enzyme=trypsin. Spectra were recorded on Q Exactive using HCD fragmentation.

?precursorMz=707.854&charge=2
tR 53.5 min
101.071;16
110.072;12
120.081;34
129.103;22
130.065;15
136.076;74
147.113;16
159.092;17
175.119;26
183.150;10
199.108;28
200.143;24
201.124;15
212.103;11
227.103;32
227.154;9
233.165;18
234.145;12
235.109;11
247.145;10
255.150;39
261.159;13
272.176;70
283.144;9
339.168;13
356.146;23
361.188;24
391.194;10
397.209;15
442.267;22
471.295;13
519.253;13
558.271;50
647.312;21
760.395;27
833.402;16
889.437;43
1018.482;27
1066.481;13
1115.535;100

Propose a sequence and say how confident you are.
1. WLPEELQQSER	confident

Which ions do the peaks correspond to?
y1 +R at 175.119 | y3 +SE at 391.194 | y4 +Q at 519.253 | y5 +Q at 647.312 | y6 +L at 760.395 | y7 +E at 889.437 | y8 +E at 1018.482 | y9 +P at 1115.535 | y9 2+ at 558.271 | a2 at 272.176 | int PE-CO at 199.108 | int PE at 227.103 | int PEE at 356.146 | Imm-Q at 101.071 | Imm-W at 159.092